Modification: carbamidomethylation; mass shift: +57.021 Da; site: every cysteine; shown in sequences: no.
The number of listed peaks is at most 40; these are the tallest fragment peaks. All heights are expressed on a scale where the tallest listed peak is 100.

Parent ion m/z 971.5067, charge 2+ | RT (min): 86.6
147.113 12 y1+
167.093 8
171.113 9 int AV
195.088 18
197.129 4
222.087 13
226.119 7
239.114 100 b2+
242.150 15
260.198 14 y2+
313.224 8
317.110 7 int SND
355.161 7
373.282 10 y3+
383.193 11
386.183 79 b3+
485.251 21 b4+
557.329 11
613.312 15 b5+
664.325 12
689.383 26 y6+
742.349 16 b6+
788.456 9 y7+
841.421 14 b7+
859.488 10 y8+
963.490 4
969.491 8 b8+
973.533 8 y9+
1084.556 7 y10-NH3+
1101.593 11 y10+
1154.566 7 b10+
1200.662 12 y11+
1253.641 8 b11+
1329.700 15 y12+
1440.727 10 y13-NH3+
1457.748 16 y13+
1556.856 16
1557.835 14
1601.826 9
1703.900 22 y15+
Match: THFVQEVQNAVSNDLLK, probability 0.99
Modifications: none | Formula: C85H136N24O28 | Precursor mass error: +1.7 ppm | Cleavages seen: 13 of 16 | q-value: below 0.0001 | Taxon: Paracoccus denitrificans

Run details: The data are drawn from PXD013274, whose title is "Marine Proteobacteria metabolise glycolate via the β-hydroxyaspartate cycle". The sample comes from Paracoccus denitrificans PD1222. Recorded for this sample: strain: PD1222; material: cells; time: mid-exponential phase; extract: SDS lysate, tryptic peptides (SP3). The sample was digested using trypsin. Tandem mass spectra were obtained on Q Exactive.